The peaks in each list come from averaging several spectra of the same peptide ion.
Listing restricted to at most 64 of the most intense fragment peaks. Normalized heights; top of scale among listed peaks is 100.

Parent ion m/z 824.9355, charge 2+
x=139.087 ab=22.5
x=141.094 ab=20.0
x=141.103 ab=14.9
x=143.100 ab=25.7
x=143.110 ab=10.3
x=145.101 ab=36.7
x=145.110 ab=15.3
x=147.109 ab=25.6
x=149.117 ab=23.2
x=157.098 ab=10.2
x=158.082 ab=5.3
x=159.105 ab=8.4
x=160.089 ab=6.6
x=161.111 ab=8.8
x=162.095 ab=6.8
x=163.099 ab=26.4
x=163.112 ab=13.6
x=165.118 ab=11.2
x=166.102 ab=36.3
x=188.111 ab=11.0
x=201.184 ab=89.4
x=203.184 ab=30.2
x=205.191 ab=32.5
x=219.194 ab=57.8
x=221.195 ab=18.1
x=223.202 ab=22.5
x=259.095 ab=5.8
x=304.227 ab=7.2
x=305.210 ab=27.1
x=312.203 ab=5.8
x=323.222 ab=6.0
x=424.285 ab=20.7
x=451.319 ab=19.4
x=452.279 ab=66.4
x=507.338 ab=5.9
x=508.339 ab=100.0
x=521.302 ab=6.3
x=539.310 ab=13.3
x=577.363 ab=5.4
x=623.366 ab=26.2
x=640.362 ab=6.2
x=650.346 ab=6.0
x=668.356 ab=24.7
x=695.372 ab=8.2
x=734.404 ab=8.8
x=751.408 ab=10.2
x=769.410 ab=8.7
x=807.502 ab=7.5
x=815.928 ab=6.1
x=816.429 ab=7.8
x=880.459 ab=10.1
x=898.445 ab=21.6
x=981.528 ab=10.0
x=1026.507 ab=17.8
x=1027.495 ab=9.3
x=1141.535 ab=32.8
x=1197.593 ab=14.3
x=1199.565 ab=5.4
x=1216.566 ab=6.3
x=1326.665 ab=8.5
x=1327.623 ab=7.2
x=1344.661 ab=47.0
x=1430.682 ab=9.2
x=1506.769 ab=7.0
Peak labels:
m/z 451.319: y1
m/z 508.339: y2
m/z 623.366: y3
m/z 751.408: y4
m/z 880.459: y5
m/z 981.528: y6
m/z 1197.593: y8
m/z 452.279: b1
m/z 539.310: b2
m/z 668.356: b3
m/z 769.410: b4
m/z 898.445: b5
m/z 1026.507: b6
m/z 1141.535: b7
m/z 734.404: y4-NH3
m/z 521.302: b2-H2O
m/z 650.346: b3-H2O
m/z 424.285: a1
m/z 640.362: a3
m/z 815.928: precursor-H2O++
m/z 816.429: precursor-NH3++
m/z 305.210: tag ion
m/z 1027.495: b6 isotope
Proposed peptide: (+304.21)-FSETEQN(+0.98)GK(+304.21), probability 0.99
Elemental formula: C57[13C]14H113N17[15N]2O25; Calculated mass: 1647.8565 Da; Matched intensity: 39%; Bond coverage: 8 of 8; Protein: Formate dehydrogenase, nitrate-inducible, iron-sulfur subunit (fdnH, P0AAJ3); Position in protein: 82-90

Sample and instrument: Taxonomy: Escherichia coli. Fragmented using HCD.